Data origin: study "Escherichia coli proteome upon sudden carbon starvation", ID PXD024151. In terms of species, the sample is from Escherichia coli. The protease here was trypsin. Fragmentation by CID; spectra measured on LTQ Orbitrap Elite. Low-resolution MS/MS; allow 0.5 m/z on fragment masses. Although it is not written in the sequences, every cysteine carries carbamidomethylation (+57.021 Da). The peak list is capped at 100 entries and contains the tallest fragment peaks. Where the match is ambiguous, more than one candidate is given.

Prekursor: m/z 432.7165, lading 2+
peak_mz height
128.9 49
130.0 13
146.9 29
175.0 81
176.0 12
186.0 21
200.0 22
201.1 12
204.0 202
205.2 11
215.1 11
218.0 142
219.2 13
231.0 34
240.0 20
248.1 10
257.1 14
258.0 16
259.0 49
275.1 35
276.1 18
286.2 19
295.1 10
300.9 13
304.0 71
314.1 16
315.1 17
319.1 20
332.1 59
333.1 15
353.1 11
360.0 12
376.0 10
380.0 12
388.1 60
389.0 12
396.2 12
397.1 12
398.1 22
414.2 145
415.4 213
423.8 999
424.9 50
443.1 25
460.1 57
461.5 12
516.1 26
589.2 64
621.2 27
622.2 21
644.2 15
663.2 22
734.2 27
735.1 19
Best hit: QFEQQGK
Confidence: very high, 99%
Other contenders: -
Modified residues: none
Monoisotopic mass: 863.4137 Da
Explained intensity: 56%
Cleavages seen: 5 of 6
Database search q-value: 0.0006
Protein match: Signal recognition particle receptor FtsY (ftsY, P10121)
Residues whose order the peaks leave open: Q1-F2
Peak assignments:
- 128.9: y1-H2O
- 146.9: y1
- 186.0: y2-H2O
- 204.0: y2
- 259.0: b2-NH3
- 332.1: y3
- 388.1: b3-NH3
- 389.0: b3-NH3 13C
- 423.8: p-H2O++
- 443.1: y4-NH3
- 460.1: y4
- 516.1: b4-NH3
- 589.2: y5